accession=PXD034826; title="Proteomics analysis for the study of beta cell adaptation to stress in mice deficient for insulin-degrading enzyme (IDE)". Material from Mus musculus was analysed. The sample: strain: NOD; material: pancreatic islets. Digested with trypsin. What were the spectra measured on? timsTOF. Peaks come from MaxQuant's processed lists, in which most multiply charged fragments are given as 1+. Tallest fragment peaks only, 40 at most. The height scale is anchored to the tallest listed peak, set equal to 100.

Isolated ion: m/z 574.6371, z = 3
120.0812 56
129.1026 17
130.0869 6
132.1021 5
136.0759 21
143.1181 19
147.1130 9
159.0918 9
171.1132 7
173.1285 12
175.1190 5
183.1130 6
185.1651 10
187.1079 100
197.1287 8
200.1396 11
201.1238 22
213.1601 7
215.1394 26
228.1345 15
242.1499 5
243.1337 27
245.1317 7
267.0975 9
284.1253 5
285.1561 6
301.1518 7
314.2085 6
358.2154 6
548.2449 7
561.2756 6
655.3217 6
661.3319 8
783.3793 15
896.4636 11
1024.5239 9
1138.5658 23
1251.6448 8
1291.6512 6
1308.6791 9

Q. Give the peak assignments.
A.
| m/z | ion |
|---|---|
| 187.1079 | y2 |
| 301.1518 | y3 |
| 655.3217 | b5 |
| 783.3793 | b6 |
| 896.4636 | b7 |
| 1024.5239 | b8 |
| 1138.5658 | b9 |
| 1251.6448 | b10 |
| 1308.6791 | b11 |
| 284.1253 | y3-NH3 |
| 561.2756 | b9-NH3++ |
| 1291.6512 | b11-NH3 |
| 143.1181 | int. LG-CO |
| 171.1132 | int. LG |
| 200.1396 | int. NL-CO |
| 228.1345 | int. NL |
| 242.1499 | int. LQ |
| 285.1561 | int. NLG |
| 120.0812 | imm(F) |

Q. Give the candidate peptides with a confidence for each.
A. FQEHLQLQNLGINPA
Certainty: 99%

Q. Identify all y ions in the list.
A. y2 and y3.

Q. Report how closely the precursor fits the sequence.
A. Against the calculated m/z of 574.6372, the error is -0.1 ppm.

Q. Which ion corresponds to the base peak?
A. Identity of m/z 187.1079: y2 - the last 2 residues (PA), charge 1+.